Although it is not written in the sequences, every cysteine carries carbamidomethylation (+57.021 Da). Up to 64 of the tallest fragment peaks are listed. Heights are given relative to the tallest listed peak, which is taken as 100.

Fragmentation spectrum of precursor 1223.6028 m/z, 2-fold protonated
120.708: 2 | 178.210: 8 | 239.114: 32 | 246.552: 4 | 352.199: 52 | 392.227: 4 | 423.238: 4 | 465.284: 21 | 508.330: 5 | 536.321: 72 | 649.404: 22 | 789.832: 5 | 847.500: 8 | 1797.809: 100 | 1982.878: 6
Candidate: THLLAIPDDDTEYDLSTNTLAK
Confidence: very likely
Lower-ranked matches: none in contention
Theoretical neutral mass: 2445.1911 Da
Share of listed intensity explained: 88%
Backbone bonds with an ion: 5 of 21
From protein: Nucleolar protein 6 (LOC113493779, A0A7E5VH03)
Organism: Trichoplusia ni
Neutral mass: 2445.191 Da
Stretches of unproven order: T1-H2, P7-K22
Peaks accounted for:
1797.809	y16
239.114	b2
352.199	b3
465.284	b4
536.321	b5
649.404	b6
508.330	a5

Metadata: Organisms in this study: Spodoptera frugiperda and Trichoplusia ni. Sample details: strain: High Five; material: cells; extract: tryptic peptides, high pH reversed-phase prefractionated; method: MaxQuant Andromeda peak list, HCD FTMS. Digested with trypsin. Note that fragments of known charge are reported as if singly charged.